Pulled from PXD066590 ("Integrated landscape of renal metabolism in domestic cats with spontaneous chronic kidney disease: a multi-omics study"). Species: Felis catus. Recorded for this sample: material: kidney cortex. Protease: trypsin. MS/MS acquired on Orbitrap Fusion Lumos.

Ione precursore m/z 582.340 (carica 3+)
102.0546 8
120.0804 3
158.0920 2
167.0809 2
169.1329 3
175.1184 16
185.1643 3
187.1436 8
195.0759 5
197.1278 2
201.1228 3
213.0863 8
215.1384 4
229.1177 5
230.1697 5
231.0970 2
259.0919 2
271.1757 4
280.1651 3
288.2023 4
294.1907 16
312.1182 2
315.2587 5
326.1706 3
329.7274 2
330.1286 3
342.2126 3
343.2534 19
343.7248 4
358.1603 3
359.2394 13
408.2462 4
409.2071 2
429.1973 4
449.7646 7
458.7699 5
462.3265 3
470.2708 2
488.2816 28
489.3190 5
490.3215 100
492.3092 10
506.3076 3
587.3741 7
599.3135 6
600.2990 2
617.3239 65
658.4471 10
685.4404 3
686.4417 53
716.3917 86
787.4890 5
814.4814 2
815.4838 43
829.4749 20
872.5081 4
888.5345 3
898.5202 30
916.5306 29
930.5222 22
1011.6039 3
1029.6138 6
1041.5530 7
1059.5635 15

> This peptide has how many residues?
Its length is 13 residues.

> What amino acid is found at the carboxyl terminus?
Arginine [R].

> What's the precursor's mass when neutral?
Multiplying (m/z − 1.00728) by 3 gives a neutral mass of 1743.998 Da.

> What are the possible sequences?
[TMT6plex]-IFPVETLVEEAIR
Match probability: 99%

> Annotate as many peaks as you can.
175.12 y(1); 288.20 y(2); 359.24 y(3); 488.28 y(4); 617.32 y(5); 716.39 y(6); 829.47 y(7); 930.52 y(8); 1059.56 y(9); 343.25 b(1); 490.32 b(2); 587.37 b(3); 686.44 b(4); 815.48 b(5); 916.53 b(6); 1029.61 b(7); 158.09 y(1)-NH3; 271.18 y(2)-NH3; 342.21 y(3)-NH3; 470.27 y(4)-H2O; 599.31 y(5)-H2O; 600.30 y(5)-NH3; 1041.55 y(9)-H2O; 898.52 b(6)-H2O; 1011.60 b(7)-H2O; 315.26 a(1); 462.33 a(2); 658.45 a(4); 787.49 a(5); 888.53 a(6); 169.13 int PV-CO; 187.14 int TL-CO; 197.13 int PV; 201.12 int VE-CO; 213.09 int ET-H2O; 215.14 int TL; 229.12 int VE; 231.10 int ET; 259.09 int EE; 312.12 int EEA-H2O; 326.17 int PVE; 330.13 int EEA; 358.16 int VEE; 429.20 int VEEA; 102.05 imm(E); 120.08 imm(F); 230.17 intact tag

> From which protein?
Enoyl-CoA hydratase, mitochondrial (A0ABI7X9J1), residues 436 to 448.

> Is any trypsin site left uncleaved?
None present.

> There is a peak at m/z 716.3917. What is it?
The signal at m/z 716.3917 is annotated y(6): the last 6 residues (VEEAIR), charge 1+.